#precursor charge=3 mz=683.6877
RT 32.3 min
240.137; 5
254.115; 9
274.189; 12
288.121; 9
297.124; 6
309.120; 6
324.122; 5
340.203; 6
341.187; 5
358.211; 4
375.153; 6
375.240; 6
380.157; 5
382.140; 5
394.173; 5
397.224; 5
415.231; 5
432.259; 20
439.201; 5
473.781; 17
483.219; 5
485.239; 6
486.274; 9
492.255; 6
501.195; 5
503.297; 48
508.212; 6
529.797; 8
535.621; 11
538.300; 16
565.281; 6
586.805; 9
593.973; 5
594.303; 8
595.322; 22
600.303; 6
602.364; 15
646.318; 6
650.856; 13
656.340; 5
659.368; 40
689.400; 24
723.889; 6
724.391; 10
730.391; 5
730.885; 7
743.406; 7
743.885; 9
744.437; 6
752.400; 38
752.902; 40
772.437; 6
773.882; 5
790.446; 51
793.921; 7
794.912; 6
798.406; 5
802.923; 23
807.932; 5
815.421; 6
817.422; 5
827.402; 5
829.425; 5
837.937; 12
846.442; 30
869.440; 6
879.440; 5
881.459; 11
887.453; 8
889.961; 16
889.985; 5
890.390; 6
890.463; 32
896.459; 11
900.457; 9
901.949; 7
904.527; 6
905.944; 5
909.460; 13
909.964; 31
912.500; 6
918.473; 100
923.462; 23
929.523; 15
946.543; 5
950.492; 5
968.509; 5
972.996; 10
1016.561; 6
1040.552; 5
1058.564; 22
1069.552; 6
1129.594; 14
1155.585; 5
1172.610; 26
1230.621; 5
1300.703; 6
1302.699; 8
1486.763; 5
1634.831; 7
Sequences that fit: {"NVGSSTGEKNERTSVAGTVR": 0.99}
Chemical formula: C81H141N29O33; Monoisotopic mass: 2048.0247 Da; Matched intensity: 68%; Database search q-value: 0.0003; Taxon: Homo sapiens; Measured neutral mass: 2048.041 Da; Order not shown by the fragments: N1-V2, V19-R20
Explained peaks: 254.115 -> b_3-NH3+, 274.189 -> y_2+, 288.121 -> int(TGE), 358.211 -> y_3-NH3+, 375.153 -> int(STGE), 375.240 -> y_3+, 415.231 -> y_4-NH3+, 432.259 -> y_4+, 473.781 -> y_9++, 486.274 -> y_5-NH3+, 503.297 -> y_5+, 538.300 -> y_10++, 586.805 -> y_11-NH3++, 595.322 -> y_11++, 602.364 -> y_6+, 650.856 -> y_12-NH3++, 659.368 -> y_12++, 689.400 -> y_7+, 723.889 -> y_13++, 724.391 -> y_13++ isotope, 743.406 -> y_14-H2O++, 743.885 -> y_14-NH3++, 752.400 -> y_14++, 752.902 -> y_14++ isotope, 772.437 -> y_8-H2O+, 773.882 -> b_15++, 790.446 -> y_8+, 793.921 -> y_15-H2O++, 802.923 -> y_15++, 837.937 -> y_16-NH3++, 846.442 -> y_16++, 879.440 -> b_18-H2O++, 889.961 -> y_17++, 890.463 -> y_17++ isotope, 909.460 -> y_18-H2O++, 909.964 -> y_18-NH3++, 918.473 -> y_18++, 929.523 -> y_9-NH3+, 946.543 -> y_9+, 1058.564 -> y_10-NH3+, 1172.610 -> y_11-NH3+, 1300.703 -> y_12-NH3+, 1486.763 -> y_14-NH3+

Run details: The specimen is from Homo sapiens. Sample conditions: material: recombinant Sirt1; treatment: DSBU cross-linking; extract: AspN and trypsin digest. Protein cleavage by trypsin.